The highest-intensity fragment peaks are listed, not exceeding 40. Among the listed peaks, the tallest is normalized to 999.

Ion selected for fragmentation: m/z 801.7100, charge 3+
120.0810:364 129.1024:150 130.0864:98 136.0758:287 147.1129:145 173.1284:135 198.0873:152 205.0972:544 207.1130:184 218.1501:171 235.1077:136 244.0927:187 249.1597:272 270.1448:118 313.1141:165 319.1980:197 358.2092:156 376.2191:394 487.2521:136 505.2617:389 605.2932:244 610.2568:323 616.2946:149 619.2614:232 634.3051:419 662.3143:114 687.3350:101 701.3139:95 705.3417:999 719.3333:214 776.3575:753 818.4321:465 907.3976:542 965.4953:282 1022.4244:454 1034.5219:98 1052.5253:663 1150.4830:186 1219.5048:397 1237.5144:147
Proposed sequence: (ac)-YIGTEGGGMDQSISFLAEEGTAK (probable)
PTMs: acetylation on the N-terminus | Calculated mass: 2402.0948 Da | Mass error: +5.6 ppm | Share of listed intensity explained: 55% | Protein match: N-acetylgalactosamine kinase (GALK2, Q01415) | Location: 181-203
Peak labels: imm(F) (120.0810), y1-18 (129.1024), y1-17 (130.0864), imm(Y) (136.0758), y1 (147.1129), int(SF-28) (207.1130), y2 (218.1501), int(SF) (235.1077), int(DQ) (244.0927), y3 (319.1980), y4-18 (358.2092), y4 (376.2191), y5-18 (487.2521), y5 (505.2617), y6-18 (616.2946), y6 (634.3051), y7-18 (687.3350), y7 (705.3417), y8 (818.4321), y9 (965.4953), y10-18 (1034.5219), y10 (1052.5253)

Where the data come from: Organism: Homo sapiens. Enzymatic digestion was performed using trypsin. Precursor fragmentation: HCD.